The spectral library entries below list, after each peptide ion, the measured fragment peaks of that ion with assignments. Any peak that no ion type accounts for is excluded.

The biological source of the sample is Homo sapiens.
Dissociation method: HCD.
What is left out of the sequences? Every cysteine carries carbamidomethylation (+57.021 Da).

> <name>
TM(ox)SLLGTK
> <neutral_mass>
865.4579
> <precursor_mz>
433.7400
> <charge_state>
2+
(129.104, 1044) [y1-H2O] (130.088, 534) [y1-NH3] (147.115, 1198) [y1]
(185.094, 1163) [b2-CH4SO] (201.125, 111) [y4-NH3++] (231.082, 583) [b2-H2O]
(248.164, 456) [y2] (249.093, 3628) [b2] (287.175, 111) [y3-H2O]
(305.186, 2087) [y3] (318.115, 296) [b3-H2O] (336.127, 438) [b3]
(351.217, 342) [y7-CH4SO++] (374.211, 396) [y7-H2O++] (374.707, 106) [y7-NH3++]
(383.217, 817) [y7++] (401.742, 3486) [parent-CH4SO++] (418.271, 1376) [y4]
(421.216, 137) [a4] (424.736, 3740) [parent-H2O++] (431.201, 360) [b4-H2O]
(449.212, 328) [b4] (531.357, 825) [y5] (544.287, 104) [b5-H2O]
(600.378, 840) [y6-H2O] (618.389, 10000) [y6] (701.429, 567) [y7-CH4SO]
(765.427, 1444) [y7]
Reliability: 0.99